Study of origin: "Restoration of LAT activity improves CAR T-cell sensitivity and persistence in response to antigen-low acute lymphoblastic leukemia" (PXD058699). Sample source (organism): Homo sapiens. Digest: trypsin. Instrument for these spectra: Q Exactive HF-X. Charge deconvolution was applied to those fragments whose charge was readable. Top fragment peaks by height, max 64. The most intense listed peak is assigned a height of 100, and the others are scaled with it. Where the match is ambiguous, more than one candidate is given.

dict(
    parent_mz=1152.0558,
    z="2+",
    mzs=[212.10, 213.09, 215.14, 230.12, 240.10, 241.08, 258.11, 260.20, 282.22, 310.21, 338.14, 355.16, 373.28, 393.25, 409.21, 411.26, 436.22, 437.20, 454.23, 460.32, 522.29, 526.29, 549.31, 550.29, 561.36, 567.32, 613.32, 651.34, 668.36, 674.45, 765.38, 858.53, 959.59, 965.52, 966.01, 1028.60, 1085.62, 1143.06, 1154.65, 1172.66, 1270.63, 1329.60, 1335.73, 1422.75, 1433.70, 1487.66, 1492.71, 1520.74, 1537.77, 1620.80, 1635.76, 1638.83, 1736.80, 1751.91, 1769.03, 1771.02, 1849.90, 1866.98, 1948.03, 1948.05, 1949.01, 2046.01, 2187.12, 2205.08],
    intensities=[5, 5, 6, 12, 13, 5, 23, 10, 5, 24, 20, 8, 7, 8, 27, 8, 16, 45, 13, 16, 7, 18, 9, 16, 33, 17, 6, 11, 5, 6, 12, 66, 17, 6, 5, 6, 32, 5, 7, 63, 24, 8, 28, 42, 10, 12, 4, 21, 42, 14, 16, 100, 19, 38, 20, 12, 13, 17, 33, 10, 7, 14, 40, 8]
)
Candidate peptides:
* QEPVITDSYSGS[+79.9663]TPSITSLIK	85%
* QEPVITDSYSGST[+79.9663]PSITSLIK	10%
PTMs: phosphorylation on S12
Chemical formula: C97H160N23O39P
Monoisotopic mass: 2302.0981 Da
Intensity explained: 81%
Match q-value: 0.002
Source protein: DmX-like protein 1 (DMXL1, Q9Y485)
Residues: 1247-1267
Fragment assignments under the best match: {"215.14": "int IT", "230.12": "a2", "240.10": "b2-H2O", "241.08": "b2-NH3", "258.11": "b2", "260.20": "y2", "310.21": "int PVI", "338.14": "b3-NH3", "355.16": "b3", "373.28": "y3", "411.26": "int PVIT", "436.22": "b4-H2O", "437.20": "b4-NH3", "454.23": "b4", "460.32": "y4", "526.29": "int PVITD", "549.31": "b5-H2O", "550.29": "b5-NH3", "561.36": "y5", "567.32": "b5", "613.32": "int PVITDS", "651.34": "b6-NH3", "668.36": "b6", "674.45": "y6", "765.38": "b7-H2O", "858.53": "y8", "959.59": "y9", "1028.60": "y10-H3PO4", "1085.62": "y11-H3PO4", "1143.06": "precursor-H2O++", "1172.66": "y12-H3PO4", "1270.63": "y12", "1335.73": "y13-H3PO4", "1422.75": "y14-H3PO4", "1433.70": "y13", "1520.74": "y14", "1537.77": "y15-H3PO4", "1635.76": "y15", "1638.83": "y16-H3PO4", "1736.80": "y16", "1751.91": "y17-H3PO4", "1849.90": "y17", "1948.03": "y19-H3PO4", "2046.01": "y19"}